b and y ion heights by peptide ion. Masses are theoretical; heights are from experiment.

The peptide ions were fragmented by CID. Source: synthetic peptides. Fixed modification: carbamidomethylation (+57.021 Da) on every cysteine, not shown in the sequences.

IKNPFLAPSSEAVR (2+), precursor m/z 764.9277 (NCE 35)
242.186 10 b2
274.187 1 y2
345.224 2 y3
356.229 25 b3
373.196 1 y7²⁺
441.266 1 b8²⁺
453.282 1 b4
465.256 1 y9²⁺
474.267 2 y4
528.298 1 b10²⁺
538.790 1 y10²⁺
561.299 2 y5
587.317 11 y11²⁺
600.350 6 b5
628.338 8 b12²⁺
644.338 20 y12²⁺
648.331 3 y6
708.386 15 y13²⁺
713.434 24 b6
745.384 96 y7
784.472 20 b7
816.421 70 y8
881.524 1 b8
929.505 22 y9
968.556 1 b9
1055.588 1 b10
1076.573 8 y10
1173.626 100 y11
1184.631 3 b11
1255.668 1 b12
1287.669 37 y12
1354.737 3 b13
1415.764 1 y13

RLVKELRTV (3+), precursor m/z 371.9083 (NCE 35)
135.600 1 b2²⁺
185.134 1 b3²⁺
188.121 1 y3²⁺
219.134 4 y2
244.663 1 y4²⁺
270.192 26 b2
309.184 2 y5²⁺
313.703 66 b5²⁺
369.261 2 b3
370.245 1 b6²⁺
375.235 19 y3
422.766 2 y7²⁺
448.295 12 b7²⁺
479.308 3 y8²⁺
488.319 100 y4
497.356 78 b4
617.362 88 y5
626.398 3 b5
739.482 1 b6
745.457 4 y6
844.525 1 y7
957.609 1 y8

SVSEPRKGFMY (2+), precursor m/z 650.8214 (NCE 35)
182.081 1 y1
187.108 2 b2
274.140 4 b3
313.122 10 y2
323.157 2 y5²⁺
401.207 3 y6²⁺
403.182 3 b4
421.230 6 b8²⁺
449.734 34 y7²⁺
460.190 4 y3
494.764 6 b9²⁺
500.235 3 b5
514.255 6 y8²⁺
517.212 11 y4
557.771 100 y9²⁺
560.284 76 b10²⁺
607.305 20 y10²⁺
645.307 1 y5
784.431 9 b7
801.408 4 y6
841.453 4 b8
898.460 70 y7
988.521 16 b9
1027.503 6 y8
1114.535 49 y9
1119.562 9 b10

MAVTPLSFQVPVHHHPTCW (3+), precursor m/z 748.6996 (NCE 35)
302.153 75 b3
365.128 6 y2
403.201 100 b4
419.177 2 y6²⁺
466.175 3 y3
500.254 9 b5
537.240 6 y8²⁺
563.228 27 y4
585.767 16 y9²⁺
613.338 14 b6
635.301 18 y10²⁺
699.330 33 y11²⁺
700.287 43 y5
700.370 43 b7
704.376 26 b13²⁺
772.864 50 y12²⁺
772.906 50 b14²⁺
816.380 54 y13²⁺
837.346 8 y6
841.435 11 b15²⁺
847.438 4 b8
872.922 28 y14²⁺
940.485 5 b17²⁺
974.405 15 y7
975.497 9 b9
1073.473 2 y8
1074.565 5 b10
1170.526 18 y9
1171.618 15 b11
1269.595 3 y10
1270.686 4 b12
1397.653 1 y11
1544.722 1 y12
1544.804 1 b14
1631.754 1 y13

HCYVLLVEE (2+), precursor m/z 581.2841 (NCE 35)
277.103 25 y2
298.097 1 b2
376.171 21 y3
393.702 2 b6²⁺
443.236 10 b7²⁺
461.160 1 b3
489.255 11 y4
507.758 26 b8²⁺
560.229 11 b4
602.340 8 y5
673.313 14 b5
701.408 1 y6
786.397 43 b6
864.471 1 y7
885.465 100 b7
1014.508 26 b8
1024.502 1 y8

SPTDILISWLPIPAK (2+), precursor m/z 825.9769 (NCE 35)
286.140 1 b3
315.203 67 y3
401.167 6 b4
412.755 1 y7²⁺
428.287 1 y4
456.271 1 y8²⁺
514.251 9 b5
525.340 100 y5
569.355 2 y10²⁺
627.335 29 b6
638.424 45 y6
683.411 1 y12²⁺
733.935 12 y13²⁺
740.419 50 b7
911.535 80 y8
1013.530 20 b9
1024.619 48 y9
1126.614 68 b10
1137.703 32 y10
1223.667 6 b11
1250.787 3 y11
1336.751 98 b12
1365.814 4 y12
1433.804 2 b13
1466.862 3 y13
1504.841 6 b14

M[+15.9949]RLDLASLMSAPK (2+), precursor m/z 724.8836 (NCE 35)
244.166 29 y2
304.144 10 b2
315.203 11 y3
358.692 1 b6²⁺
367.199 1 y7²⁺
402.208 7 b7²⁺
402.235 7 y4
417.228 1 b3
458.750 1 b8²⁺
459.260 1 y9²⁺
524.270 4 b9²⁺
532.255 24 b4
533.275 7 y5
573.315 15 y11²⁺
603.305 2 b11²⁺
645.339 3 b5
646.359 2 y6
651.366 49 y12²⁺
716.376 31 b6
733.391 1 y7
803.408 1 b7
804.428 1 y8
916.492 7 b8
917.512 4 y9
1032.539 1 y10
1047.533 11 b9
1134.565 5 b10
1145.623 2 y11
1205.602 100 b11
1301.725 2 y12
1302.654 2 b12

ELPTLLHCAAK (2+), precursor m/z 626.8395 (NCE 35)
218.150 1 y2
243.134 1 b2
289.187 1 y3
340.187 1 b3
350.184 1 y6²⁺
406.726 1 y7²⁺
441.234 1 b4
449.218 5 y4
457.250 1 y8²⁺
482.750 1 b8²⁺
505.776 100 y9²⁺
518.268 3 b9²⁺
553.787 1 b10²⁺
554.318 2 b5
562.318 11 y10²⁺
586.277 10 y5
667.403 2 b6
699.361 10 y6
804.461 2 b7
812.445 4 y7
913.492 3 y8
964.492 1 b8
1010.545 11 y9
1035.529 1 b9
1106.566 3 b10
1123.629 1 y10

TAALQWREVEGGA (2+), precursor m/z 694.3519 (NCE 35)
204.098 4 y3
244.129 18 b3
333.140 25 y4
357.213 14 b4
414.230 1 b7²⁺
432.209 7 y5
452.220 1 y8²⁺
478.751 3 b8²⁺
485.272 14 b5
516.249 5 y9²⁺
528.285 14 b9²⁺
561.251 13 y6
572.791 11 y10²⁺
592.807 100 b10²⁺
608.309 28 y11²⁺
621.317 50 b11²⁺
643.828 3 y12²⁺
649.828 67 b12²⁺
671.351 19 b6
717.353 31 y7
827.452 20 b7
903.432 54 y8
956.495 14 b8
1031.490 35 y9
1055.563 99 b9
1144.575 10 y10
1184.606 45 b10
1215.612 4 y11
1241.627 2 b11

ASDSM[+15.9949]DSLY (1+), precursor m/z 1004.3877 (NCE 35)
295.165 1 y2
361.135 1 b4
382.197 1 y3
497.224 1 y4
508.171 4 b5
623.198 11 b6
644.260 2 y5
710.230 12 b7
731.292 4 y6
823.314 100 b8
846.319 1 y7
933.351 1 y8

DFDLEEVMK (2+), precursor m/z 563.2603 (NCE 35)
263.103 25 b2
278.153 5 y2
318.157 1 y5²⁺
377.222 5 y3
378.130 27 b3
432.213 1 y7²⁺
491.214 16 b4
505.747 1 y8²⁺
506.264 15 y4
620.256 9 b5
635.307 37 y5
748.391 28 y6
749.299 12 b6
848.367 9 b7
863.418 100 y7
979.408 12 b8
1010.486 1 y8

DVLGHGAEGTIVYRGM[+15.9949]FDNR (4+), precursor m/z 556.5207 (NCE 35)
175.119 1 y1
215.103 22 b2
276.132 2 y4²⁺
289.162 12 y2
290.148 3 b6²⁺
304.477 1 y7³⁺
325.666 1 b7²⁺
328.187 4 b3
378.161 1 y6²⁺
385.208 2 b4
390.188 5 b8²⁺
391.854 11 y9³⁺
404.189 1 y3
418.698 4 b9²⁺
429.549 21 y10³⁺
456.211 9 y7²⁺
463.231 4 y11³⁺
469.222 16 b10²⁺
482.238 11 y12³⁺
490.256 5 b14³⁺
509.263 2 b15³⁺
522.267 5 b5
525.252 3 y13³⁺
525.764 60 b11²⁺
537.743 44 y8²⁺
548.931 2 y14³⁺
551.257 3 y4
567.939 2 y15³⁺
579.289 1 b6
587.277 100 y9²⁺
613.625 2 y16³⁺
632.632 14 y17³⁺
643.819 37 y10²⁺
645.640 1 b18³⁺
650.326 6 b7
656.830 4 b13²⁺
670.327 38 y18³⁺
683.655 4 b19³⁺
694.343 8 y11²⁺
698.293 7 y5
703.350 1 y19³⁺
722.854 10 y12²⁺
734.881 4 b14²⁺
755.314 3 y6
763.392 3 b15²⁺
779.368 8 b8
787.375 1 y13²⁺
822.894 2 y14²⁺
836.390 3 b9
910.443 1 b17²⁺
911.415 1 y7
937.437 9 b10
948.445 1 y17²⁺
967.957 1 b18²⁺
1004.987 1 y18²⁺
1050.521 3 b11
1149.590 1 b12